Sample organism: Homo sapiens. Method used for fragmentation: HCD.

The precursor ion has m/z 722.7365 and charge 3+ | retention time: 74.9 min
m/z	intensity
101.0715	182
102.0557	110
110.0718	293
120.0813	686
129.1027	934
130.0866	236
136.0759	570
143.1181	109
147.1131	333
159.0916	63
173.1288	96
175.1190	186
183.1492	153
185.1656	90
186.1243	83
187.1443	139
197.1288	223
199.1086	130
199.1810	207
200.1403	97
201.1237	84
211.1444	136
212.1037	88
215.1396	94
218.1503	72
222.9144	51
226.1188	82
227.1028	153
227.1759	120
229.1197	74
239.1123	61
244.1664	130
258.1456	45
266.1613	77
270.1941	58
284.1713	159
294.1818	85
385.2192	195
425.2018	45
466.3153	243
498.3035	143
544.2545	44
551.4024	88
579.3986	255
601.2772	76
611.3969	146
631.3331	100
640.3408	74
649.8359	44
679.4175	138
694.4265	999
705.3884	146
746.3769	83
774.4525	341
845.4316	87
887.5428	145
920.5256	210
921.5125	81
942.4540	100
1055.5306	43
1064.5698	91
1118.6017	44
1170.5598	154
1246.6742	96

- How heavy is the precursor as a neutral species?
  The neutral mass is 2165.188 Da, from (m/z − 1.00728) × 3.

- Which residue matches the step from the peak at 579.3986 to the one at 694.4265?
  The gap equals 115.0279 and corresponds to aspartate (D), which has a residue mass of 115.0269.

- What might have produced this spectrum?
  RLPVIDPESGNTLYILTHK (almost certain)

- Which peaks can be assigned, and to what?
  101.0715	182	unassigned
102.0557	110	E immonium
110.0718	293	H immonium
120.0813	686	unassigned
129.1027	934	y1-H2O
130.0866	236	y1-NH3
136.0759	570	Y immonium
143.1181	109	unassigned
147.1131	333	y1
159.0916	63	unassigned
173.1288	96	unassigned
175.1190	186	b3-H2O(2+)
183.1492	153	int(LP-CO)
185.1656	90	unassigned
186.1243	83	unassigned
187.1443	139	int(TL-CO)
197.1288	223	int(PV)
199.1086	130	int(PE-CO)
199.1810	207	int(IL-CO)
200.1403	97	unassigned
201.1237	84	int(ID-CO)
211.1444	136	int(LP)
212.1037	88	unassigned
215.1396	94	int(TL)
218.1503	72	unassigned
222.9144	51	unassigned
226.1188	82	unassigned
227.1028	153	int(PE)
227.1759	120	int(IL)
229.1197	74	int(ID)
239.1123	61	int(TH)
244.1664	130	unassigned
258.1456	45	unassigned
266.1613	77	y2-H2O
270.1941	58	b2
284.1713	159	y2
294.1818	85	unassigned
385.2192	195	y3
425.2018	45	unassigned
466.3153	243	b4
498.3035	143	y4
544.2545	44	unassigned
551.4024	88	a5
579.3986	255	b5
601.2772	76	unassigned
611.3969	146	y5
631.3331	100	b12-H2O(2+)
640.3408	74	b12(2+)
649.8359	44	unassigned
679.4175	138	unassigned
694.4265	999	b6
705.3884	146	unassigned
746.3769	83	unassigned
774.4525	341	y6
845.4316	87	unassigned
887.5428	145	y7
920.5256	210	b8
921.5125	81	unassigned
942.4540	100	unassigned
1055.5306	43	unassigned
1064.5698	91	b10
1118.6017	44	unassigned
1170.5598	154	unassigned
1246.6742	96	y11

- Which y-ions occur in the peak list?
  y1, y2, y3, y4, y5, y6, y7 and y11.